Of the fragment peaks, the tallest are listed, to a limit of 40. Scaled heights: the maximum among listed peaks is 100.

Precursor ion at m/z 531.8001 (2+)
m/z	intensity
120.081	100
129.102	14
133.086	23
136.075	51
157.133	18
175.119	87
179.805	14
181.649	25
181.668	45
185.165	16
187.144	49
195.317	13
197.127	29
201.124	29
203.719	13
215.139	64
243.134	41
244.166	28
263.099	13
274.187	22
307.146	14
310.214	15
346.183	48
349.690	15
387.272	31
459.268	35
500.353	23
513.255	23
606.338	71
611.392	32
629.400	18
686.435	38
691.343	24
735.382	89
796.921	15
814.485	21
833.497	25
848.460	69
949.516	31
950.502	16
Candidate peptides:
  LTIEFLGGGR, 99%
Modifications: none
Formula: C48H79N13O14
Share of listed intensity explained: 54%
Protein: 4,5:9,10-diseco-3-hydroxy-5,9,17-trioxoandrosta-1(10),2-diene-4-oate hydrolase (hsaD, P9WNH5)
Position in protein: 282-291
Neutral mass: 1061.586 Da
Peak assignments:
F immonium	120.081
y_1	175.119
a_2	187.144
b_2-H2O	197.127
b_2	215.139
internal IE	243.134
b_3-H2O	310.214
y_4	346.183
y_5	459.268
y_6	606.338
y_7	735.382
y_8	848.460
y_9	949.516

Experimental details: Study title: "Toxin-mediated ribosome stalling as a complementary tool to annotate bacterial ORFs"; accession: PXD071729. The analysed material came from Mycobacterium tuberculosis H37Rv. Digestion protease: trypsin. Analysis was carried out on Orbitrap Eclipse.